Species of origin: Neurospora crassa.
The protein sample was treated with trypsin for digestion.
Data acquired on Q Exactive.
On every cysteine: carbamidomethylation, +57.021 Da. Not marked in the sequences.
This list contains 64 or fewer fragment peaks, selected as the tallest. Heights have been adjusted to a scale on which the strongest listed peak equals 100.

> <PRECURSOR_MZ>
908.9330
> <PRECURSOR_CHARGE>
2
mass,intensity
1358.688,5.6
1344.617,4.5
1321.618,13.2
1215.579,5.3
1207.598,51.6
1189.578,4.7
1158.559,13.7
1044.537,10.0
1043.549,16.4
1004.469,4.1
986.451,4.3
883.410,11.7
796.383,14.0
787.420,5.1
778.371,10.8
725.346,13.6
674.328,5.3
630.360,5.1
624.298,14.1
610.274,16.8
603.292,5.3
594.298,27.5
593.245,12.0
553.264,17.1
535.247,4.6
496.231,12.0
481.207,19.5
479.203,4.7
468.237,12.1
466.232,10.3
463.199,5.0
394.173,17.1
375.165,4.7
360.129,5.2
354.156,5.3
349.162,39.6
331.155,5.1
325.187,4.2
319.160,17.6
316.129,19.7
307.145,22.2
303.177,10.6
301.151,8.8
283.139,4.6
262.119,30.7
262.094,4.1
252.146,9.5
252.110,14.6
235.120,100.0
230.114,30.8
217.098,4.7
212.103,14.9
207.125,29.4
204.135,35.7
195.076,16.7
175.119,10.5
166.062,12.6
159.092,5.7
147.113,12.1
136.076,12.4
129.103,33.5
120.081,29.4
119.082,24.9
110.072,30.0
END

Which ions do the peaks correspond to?
147.113: y(1) +K
204.135: y(2) +G
319.160: y(3) +D
466.232: y(4) +F
553.264: y(5) +S
624.298: y(6) +A
725.346: y(7) +T
796.383: y(8) +A
883.410: y(9) +S
1207.598: y(12) +PNL
778.371: y(15)(2+) +PHN
262.119: b(2) +FN
496.231: b(4) +PH
610.274: b(5) +N
129.103: y(1)-H2O
301.151: y(3)-H2O
535.247: y(5)-H2O
1189.578: y(12)-H2O
479.203: b(4)-NH3
593.245: b(5)-NH3
1004.469: b(9)-NH3
468.237: a(4)
325.187: PNL internal
349.162: NPH internal
110.072: imm(H)
120.081: imm(F)

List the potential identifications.
FNPHNPNLSATASFDGK (confidence 0.99)

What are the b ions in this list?
b2, b4 and b5.

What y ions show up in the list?
y1, y2, y3, y4, y5, y6, y7, y8, y9, y12 and y15.

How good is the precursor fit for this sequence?
The error is -1.4 ppm, given a calculated m/z of 908.9343.

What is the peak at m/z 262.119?
Ion b(2) is the peak at m/z 262.119: the first 2 residues (FN), charge 1+.